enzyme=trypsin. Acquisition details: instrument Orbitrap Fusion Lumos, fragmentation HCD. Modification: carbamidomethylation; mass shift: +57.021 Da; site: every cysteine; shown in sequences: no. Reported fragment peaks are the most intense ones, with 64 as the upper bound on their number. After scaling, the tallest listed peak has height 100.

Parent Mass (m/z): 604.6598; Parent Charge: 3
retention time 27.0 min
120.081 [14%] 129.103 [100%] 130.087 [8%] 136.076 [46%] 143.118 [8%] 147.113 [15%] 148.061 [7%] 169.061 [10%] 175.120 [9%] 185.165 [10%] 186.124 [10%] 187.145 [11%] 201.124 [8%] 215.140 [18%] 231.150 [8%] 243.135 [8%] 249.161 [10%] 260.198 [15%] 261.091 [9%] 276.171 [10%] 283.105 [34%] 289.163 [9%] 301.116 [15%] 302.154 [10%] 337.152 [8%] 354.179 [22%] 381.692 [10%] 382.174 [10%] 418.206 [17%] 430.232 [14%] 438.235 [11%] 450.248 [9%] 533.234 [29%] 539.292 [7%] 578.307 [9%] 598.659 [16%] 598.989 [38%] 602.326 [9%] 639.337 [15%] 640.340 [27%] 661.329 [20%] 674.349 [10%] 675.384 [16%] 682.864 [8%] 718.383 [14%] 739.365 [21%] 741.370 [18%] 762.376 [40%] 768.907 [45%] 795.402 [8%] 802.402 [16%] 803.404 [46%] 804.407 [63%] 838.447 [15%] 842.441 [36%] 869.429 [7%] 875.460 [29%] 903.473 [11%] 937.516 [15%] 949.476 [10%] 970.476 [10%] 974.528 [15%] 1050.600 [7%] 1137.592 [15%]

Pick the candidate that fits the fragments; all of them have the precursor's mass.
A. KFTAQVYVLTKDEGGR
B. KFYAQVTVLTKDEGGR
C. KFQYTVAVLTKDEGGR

Option A.

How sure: 99%
Annotated peaks: y1 175.120, y3 289.163, y4 418.206, y5 533.234, y6 661.329, y7 762.376, y7^2 381.692, y8 875.460, y8^2 438.235, y9 974.528, y10 1137.592, y12^2 682.864, y13^2 718.383, y14^2 768.907, y15^2 842.441, b2 276.171, b6 675.384, b7 838.447, b8 937.516, b9 1050.600, y12-NH3^2 674.349, precursor-H2O^3 598.659, precursor-NH3^3 598.989, int(LT-CO) 187.145, int(LT) 215.140, F immonium 120.081, Y immonium 136.076